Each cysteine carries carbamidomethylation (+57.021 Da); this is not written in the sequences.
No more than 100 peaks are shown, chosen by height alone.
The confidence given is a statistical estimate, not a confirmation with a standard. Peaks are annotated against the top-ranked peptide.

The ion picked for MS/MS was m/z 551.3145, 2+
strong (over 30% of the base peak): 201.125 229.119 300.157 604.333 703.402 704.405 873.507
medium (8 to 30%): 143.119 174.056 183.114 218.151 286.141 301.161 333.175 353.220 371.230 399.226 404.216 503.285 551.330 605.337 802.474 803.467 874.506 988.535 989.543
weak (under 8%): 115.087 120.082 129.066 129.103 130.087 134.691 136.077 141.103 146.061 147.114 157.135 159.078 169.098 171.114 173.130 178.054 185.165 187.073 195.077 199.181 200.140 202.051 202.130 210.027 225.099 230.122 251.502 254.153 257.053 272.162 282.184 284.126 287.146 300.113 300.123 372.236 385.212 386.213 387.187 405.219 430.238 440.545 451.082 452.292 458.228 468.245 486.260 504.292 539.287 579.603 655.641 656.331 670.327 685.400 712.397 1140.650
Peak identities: y7 = 703.40, b2 = 229.12, b3 = 300.16, y6 = 604.33, y9 = 873.51, a2 = 201.13, y7 isotope = 704.41, y8 = 802.47, y10 = 988.54, a4 = 371.23, y4 = 404.22, y2 = 218.15, y9 isotope = 874.51, internal-AV-28 = 143.12, b4 = 399.23, internal-DAV = 286.14, y6 isotope = 605.34, y5 = 503.29, y3 = 333.18, y10 isotope = 989.54, b3 isotope = 301.16, y1 = 147.11, internal-AV = 171.11, y4-17 = 387.19, y5-17 = 486.26, internal-DAVV = 385.21, b2 isotope = 230.12, y1-18 = 129.10, a4 isotope = 372.24, a2 isotope = 202.13, y4 isotope = 405.22, y2-18 = 200.14, internal-DA = 187.07, y1-17 = 130.09, y5 isotope = 504.29, internal-DAV isotope = 287.15, a3 = 272.16, internal-DA-28 = 159.08
Best candidate: LDAVVTVADAK
Reliability: 0.99
Could also be: n/a
Precursor mass error: +6.1 ppm
Cleavages seen: 10 of 10

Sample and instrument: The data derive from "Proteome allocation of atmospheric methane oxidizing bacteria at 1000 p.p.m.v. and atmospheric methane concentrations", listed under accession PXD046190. The study's record names Methylocystis rosea SV97 and Methylocapsa palsarum. Experimental condition: strain: MG08; material: cells from filter culture. Proteins were proteolysed with trypsin. Spectra were recorded on Orbitrap Exploris 480 using HCD fragmentation.